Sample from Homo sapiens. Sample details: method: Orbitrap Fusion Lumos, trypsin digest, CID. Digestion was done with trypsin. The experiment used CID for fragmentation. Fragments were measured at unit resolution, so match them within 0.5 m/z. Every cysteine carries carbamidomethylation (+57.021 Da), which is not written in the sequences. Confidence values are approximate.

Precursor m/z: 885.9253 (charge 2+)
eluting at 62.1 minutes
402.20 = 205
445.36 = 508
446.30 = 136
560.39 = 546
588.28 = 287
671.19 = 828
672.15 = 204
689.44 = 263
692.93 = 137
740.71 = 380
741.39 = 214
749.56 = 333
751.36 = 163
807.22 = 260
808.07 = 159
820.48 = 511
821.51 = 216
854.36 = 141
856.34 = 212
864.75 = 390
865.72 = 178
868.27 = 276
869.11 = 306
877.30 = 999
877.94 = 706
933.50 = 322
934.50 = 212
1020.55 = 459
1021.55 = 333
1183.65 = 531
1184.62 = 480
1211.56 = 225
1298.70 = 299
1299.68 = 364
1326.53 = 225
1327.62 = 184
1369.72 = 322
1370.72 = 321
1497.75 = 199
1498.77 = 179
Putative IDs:
1. CIQAN(+0.98)YSLMEN(+0.98)GKIK (high, 98%)
Formula: C75H123N19O26S2 | Calculated mass: 1769.8328 Da | Cleavages seen: 10 of 14 | Protein match: Apolipoprotein D (APOD, P05090) | Protein positions: 61-75
Matched peaks:
b(3): 402.20
y(4): 445.36
y(4) iso1: 446.30
y(5): 560.39
b(5): 588.28
y(6): 689.44
y(13)²⁺: 749.56
b(6): 751.36
y(7): 820.48
y(7) iso1: 821.51
precursor-H2O²⁺: 877.30
y(8): 933.50
y(8) iso1: 934.50
y(9): 1020.55
y(9) iso1: 1021.55
y(10): 1183.65
y(10) iso1: 1184.62
b(10): 1211.56
y(11): 1298.70
b(11): 1326.53
b(11) iso1: 1327.62
y(12): 1369.72
y(12) iso1: 1370.72
y(13): 1497.75
y(13) iso1: 1498.77